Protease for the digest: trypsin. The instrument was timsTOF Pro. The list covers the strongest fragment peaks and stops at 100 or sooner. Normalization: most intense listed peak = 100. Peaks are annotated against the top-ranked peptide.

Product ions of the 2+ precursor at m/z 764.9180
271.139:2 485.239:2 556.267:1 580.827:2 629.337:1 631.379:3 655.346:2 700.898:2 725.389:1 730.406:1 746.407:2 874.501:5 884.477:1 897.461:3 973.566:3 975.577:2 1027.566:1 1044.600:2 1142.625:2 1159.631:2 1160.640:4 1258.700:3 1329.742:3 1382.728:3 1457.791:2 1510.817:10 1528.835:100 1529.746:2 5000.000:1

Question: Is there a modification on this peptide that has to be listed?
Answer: None to report.

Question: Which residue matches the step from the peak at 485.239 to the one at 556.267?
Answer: The spacing comes out at 71.028. That corresponds to alanine (A), residue mass 71.037.

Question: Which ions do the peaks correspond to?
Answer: 271.139 is b4+, 485.239 is b6+, 556.267 is b7+, 631.379 is y5+, 655.346 is b8+, 700.898 is y13++, 746.407 is y6+, 874.501 is y7+, 973.566 is y8+, 1027.566 is y9-NH3+, 1044.600 is y9+, 1142.625 is y10-NH3+, 1159.631 is y10+, 1258.700 is y11+, 1329.742 is y12+, 1382.728 is b14+, 1457.791 is y14+, 1528.835 is parent+

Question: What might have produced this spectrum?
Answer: AGAAVDAVKDKVQEK
Reliability: high
Close rivals: none

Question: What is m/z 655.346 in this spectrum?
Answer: m/z 655.346 is labelled b8+, which refers to the first 8 residues (AGAAVDAV), charge 1+.